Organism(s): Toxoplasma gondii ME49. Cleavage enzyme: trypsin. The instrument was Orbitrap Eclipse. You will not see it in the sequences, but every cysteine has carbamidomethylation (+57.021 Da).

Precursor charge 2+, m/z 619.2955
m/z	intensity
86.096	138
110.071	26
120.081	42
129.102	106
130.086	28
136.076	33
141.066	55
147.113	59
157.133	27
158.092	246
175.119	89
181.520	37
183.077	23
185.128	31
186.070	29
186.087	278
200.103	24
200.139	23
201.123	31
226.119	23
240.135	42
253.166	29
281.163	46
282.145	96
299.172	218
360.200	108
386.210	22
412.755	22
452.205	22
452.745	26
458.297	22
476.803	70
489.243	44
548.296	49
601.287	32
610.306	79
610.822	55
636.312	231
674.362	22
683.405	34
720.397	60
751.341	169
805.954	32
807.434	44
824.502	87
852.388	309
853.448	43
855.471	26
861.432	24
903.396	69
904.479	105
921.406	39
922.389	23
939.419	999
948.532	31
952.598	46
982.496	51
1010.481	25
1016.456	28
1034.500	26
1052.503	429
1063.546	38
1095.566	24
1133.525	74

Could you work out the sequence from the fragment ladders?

A precursor at m/z 619.2955 with charge 2+ means a neutral mass of 1236.576 Da.

The y ladder begins at 19.018 (water plus a proton) and is read from the C-terminus:
y1 175.119: +156.101 = R
y3 360.200: +185.081 = possibly A + N, or G + Q (order not shown)
y4 489.243: +129.043 = E
y5 636.312: +147.069 = F
y6 751.341: +115.029 = D
y7 852.388: +101.047 = T
y8 939.419: +87.031 = S
y9 1052.503: +113.084 = L/I
MH+ minus the last y ion: 185.08 = possibly A + N, or G + Q (order not shown)

b ladder as read from the N-terminus, with a proton (1.007) as the base:
b2 186.087: +185.080 = possibly A + N, or G + Q (order not shown)
b3 299.172: +113.085 = L/I

Partial sequence: <185.080>LSTDFE<185.081>R. Read L as L or I.

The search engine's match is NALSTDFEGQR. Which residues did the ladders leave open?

- NA: calculated 185.080, observed 185.080
- GQ: calculated 185.080, observed 185.081
Calculated mass 1236.573 Da; observed 1236.576 Da.

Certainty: very high
Labelled peaks: 86.096: imm. L/I | 120.081: imm. F | 157.133: int AL-CO | 158.092: a2 | 175.119: y1 | 185.128: int AL | 186.087: b2 | 201.123: int LS | 281.163: b3-H2O | 282.145: b3-NH3 | 299.172: b3 | 360.200: y3 | 489.243: y4 | 636.312: y5 | 751.341: y6 | 852.388: y7 | 921.406: y8-H2O | 922.389: y8-NH3 | 939.419: y8 | 1034.500: y9-H2O | 1052.503: y9